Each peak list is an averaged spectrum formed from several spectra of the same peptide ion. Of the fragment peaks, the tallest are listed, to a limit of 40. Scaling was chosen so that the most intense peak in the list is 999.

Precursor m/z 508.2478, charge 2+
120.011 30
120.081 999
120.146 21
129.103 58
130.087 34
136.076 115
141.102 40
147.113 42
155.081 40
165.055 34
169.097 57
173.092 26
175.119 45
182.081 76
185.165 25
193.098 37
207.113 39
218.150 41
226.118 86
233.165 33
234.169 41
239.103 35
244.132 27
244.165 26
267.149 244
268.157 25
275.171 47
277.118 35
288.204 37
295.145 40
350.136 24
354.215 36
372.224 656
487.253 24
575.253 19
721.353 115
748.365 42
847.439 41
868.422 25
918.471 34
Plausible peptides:
1. FFSFDPGAK (confident, 99%)
Modified residues: none | Calculated mass: 1014.4811 Da | Cleavages seen: 7 of 8 | Residues the ladder does not order: S3-F4
Identified fragments:
120.011 30 ?
120.081 999 Imm-F
120.146 21 ?
129.103 58 y1-H2O
130.087 34 y1-NH3
136.076 115 ?
141.102 40 ?
147.113 42 y1
155.081 40 internal PG
165.055 34 ?
169.097 57 ?
173.092 26 ?
175.119 45 ?
182.081 76 ?
185.165 25 ?
193.098 37 ?
207.113 39 ?
218.150 41 y2
226.118 86 internal PGA
233.165 33 ?
234.169 41 ?
239.103 35 ?
244.132 27 y5²⁺
244.165 26 ?
267.149 244 a2
268.157 25 a2+i
275.171 47 y3
277.118 35 ?
288.204 37 ?
295.145 40 b2
350.136 24 internal SFD
354.215 36 y4-H2O
372.224 656 y4
487.253 24 y5
575.253 19 ?
721.353 115 y7
748.365 42 ?
847.439 41 ?
868.422 25 y8
918.471 34 ?

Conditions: The material is from Escherichia coli. The spectra were recorded with HCD fragmentation.